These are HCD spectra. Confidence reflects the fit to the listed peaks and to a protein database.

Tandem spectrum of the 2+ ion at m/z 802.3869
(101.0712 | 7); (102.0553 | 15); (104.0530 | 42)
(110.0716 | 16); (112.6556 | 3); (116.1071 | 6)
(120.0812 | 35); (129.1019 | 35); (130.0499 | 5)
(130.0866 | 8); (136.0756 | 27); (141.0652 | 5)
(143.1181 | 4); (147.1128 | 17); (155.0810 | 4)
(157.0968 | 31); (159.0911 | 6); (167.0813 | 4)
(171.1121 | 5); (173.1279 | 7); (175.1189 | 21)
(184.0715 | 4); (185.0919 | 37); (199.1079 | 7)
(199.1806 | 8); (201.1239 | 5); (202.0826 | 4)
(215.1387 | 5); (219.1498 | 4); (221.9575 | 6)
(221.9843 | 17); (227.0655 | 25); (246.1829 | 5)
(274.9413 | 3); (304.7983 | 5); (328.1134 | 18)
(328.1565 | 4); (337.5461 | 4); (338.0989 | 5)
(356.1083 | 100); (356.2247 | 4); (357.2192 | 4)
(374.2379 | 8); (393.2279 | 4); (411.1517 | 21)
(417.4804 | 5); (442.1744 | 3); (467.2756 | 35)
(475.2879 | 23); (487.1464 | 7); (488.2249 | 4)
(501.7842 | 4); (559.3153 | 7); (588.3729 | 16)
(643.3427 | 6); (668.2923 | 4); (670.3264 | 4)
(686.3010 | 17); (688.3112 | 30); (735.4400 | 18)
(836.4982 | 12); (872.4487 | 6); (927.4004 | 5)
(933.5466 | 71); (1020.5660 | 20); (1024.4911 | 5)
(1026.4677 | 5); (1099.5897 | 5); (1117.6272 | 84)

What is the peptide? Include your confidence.
[Gln->pyro-Glu]-QDEMPSPTFLTQVK
Est. probability: 0.99

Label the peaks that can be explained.
y1 at 147.1128, y2 at 246.1829, y3 at 374.2379, y4 at 475.2879, y5 at 588.3729, y6 at 735.4400, y7 at 836.4982, y8 at 933.5466, y8 2+ at 467.2756, y9 at 1020.5660, y10 at 1117.6272, y10 2+ at 559.3153, b2 at 227.0655, b3 at 356.1083, b4 at 487.1464, y1-H2O at 129.1019, y1-NH3 at 130.0866, y3-NH3 at 357.2192, y9-H2O 2+ at 501.7842, b3-H2O at 338.0989, a3 at 328.1134, internal PS-CO at 157.0968, internal PS-H2O at 167.0813, internal PT-CO at 171.1121, internal PS at 185.0919, internal PT at 199.1079, internal LT at 215.1387, internal PSPTFL at 643.3427, imm(Q) at 101.0712, imm(E) at 102.0553, imm(M) at 104.0530, imm(F) at 120.0812